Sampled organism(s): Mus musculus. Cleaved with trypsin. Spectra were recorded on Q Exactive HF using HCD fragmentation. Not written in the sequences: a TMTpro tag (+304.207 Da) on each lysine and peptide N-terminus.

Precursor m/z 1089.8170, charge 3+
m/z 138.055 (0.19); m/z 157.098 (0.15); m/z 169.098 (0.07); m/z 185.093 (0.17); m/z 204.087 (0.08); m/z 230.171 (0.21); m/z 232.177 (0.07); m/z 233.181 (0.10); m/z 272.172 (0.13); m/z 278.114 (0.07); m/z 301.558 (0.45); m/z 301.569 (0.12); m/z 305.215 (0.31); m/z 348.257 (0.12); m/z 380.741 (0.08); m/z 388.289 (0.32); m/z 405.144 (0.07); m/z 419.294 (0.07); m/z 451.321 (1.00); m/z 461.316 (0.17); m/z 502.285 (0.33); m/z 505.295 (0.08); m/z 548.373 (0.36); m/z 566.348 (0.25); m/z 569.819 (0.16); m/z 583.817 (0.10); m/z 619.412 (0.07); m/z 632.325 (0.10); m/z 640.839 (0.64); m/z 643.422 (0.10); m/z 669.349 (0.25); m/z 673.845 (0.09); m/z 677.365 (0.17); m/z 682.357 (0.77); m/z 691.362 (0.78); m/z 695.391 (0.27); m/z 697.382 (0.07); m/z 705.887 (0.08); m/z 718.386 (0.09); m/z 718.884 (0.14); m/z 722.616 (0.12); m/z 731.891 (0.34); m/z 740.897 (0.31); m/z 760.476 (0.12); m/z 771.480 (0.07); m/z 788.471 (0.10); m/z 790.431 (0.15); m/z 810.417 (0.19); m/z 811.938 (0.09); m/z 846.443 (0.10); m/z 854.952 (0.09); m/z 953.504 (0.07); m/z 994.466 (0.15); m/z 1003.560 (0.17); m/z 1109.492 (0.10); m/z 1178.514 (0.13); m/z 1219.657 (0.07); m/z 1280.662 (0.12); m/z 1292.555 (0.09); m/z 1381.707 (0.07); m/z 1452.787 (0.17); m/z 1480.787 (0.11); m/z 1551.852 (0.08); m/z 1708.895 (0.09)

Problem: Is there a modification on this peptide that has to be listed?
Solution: Yes (phosphorylation on S15 and phosphorylation on S17).

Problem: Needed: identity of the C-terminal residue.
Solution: Lysine (K)

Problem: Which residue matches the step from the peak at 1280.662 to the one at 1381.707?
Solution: Here the gap is 101.045, a match for threonine (T) with its residue mass of 101.048.

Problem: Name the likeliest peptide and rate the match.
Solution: {"RNNVTNYNTVVEANS[Phospho]DS[Phospho]DDEDK": 0.99}

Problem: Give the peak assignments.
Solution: 278.11 (NY internal), 305.22 (whole tag), 451.32 (y1), 461.32 (b1), 502.29 (b6++), 566.35 (y2), 583.82 (b7++), 632.33 (b8-NH3++), 640.84 (b8++), 682.36 (b9-H2O++), 691.36 (b9++), 695.39 (y3), 731.89 (b10-H2O++), 740.90 (b10++), 760.48 (a4), 788.47 (b4), 790.43 (b11++), 810.42 (y4), 846.44 (b12-NH3++), 854.95 (b12++), 994.47 (y6-H3PO4), 1003.56 (b6), 1109.49 (y7-H3PO4), 1280.66 (b8), 1381.71 (b9), 1452.79 (a10), 1480.79 (b10), 1708.90 (b12)